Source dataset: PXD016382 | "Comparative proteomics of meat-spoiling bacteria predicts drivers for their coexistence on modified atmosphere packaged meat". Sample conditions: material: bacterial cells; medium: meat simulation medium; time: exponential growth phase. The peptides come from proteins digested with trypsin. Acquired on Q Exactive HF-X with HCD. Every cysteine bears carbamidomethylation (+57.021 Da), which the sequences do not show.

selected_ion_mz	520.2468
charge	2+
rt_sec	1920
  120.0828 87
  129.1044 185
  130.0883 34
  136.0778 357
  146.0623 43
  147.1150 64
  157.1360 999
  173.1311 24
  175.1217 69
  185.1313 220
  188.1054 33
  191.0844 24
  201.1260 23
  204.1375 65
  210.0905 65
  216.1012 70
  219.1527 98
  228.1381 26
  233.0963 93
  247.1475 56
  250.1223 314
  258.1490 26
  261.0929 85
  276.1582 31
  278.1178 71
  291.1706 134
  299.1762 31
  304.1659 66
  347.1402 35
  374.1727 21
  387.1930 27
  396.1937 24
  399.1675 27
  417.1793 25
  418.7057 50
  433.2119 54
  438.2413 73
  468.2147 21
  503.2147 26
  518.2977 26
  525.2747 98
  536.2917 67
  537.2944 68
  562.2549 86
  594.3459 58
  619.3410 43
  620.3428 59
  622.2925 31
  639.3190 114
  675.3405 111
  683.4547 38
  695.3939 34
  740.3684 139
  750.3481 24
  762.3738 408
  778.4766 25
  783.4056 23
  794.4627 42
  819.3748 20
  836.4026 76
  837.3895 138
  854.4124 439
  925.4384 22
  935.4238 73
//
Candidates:
1. NYSLEEER [99%]
Modifications: none
Calculated mass: 1038.4618 Da
Mass error: +16.6 ppm
Bonds covered: 7 of 7
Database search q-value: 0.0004
Residues whose order the peaks leave open: none
Annotation: imm(Y) 136.0778, y1+ 175.1217, a2+ 250.1223, b2-NH3+ 261.0929, b2+ 278.1178, y2+ 304.1659, b3-H2O+ 347.1402, y3+ 433.2119, y4+ 562.2549, y5+ 675.3405, y6+ 762.3738, y7+ 925.4384
Probably mixed in: AINTNSFSGK, charge 2, m/z 519.77; its peaks: y1+ 147.1150, b2+ 185.1313, y2+ 204.1375, y3+ 291.1706, b3+ 299.1762, y4+ 438.2413, y5+ 525.2747, y6+ 639.3190, y7+ 740.3684, y8+ 854.4124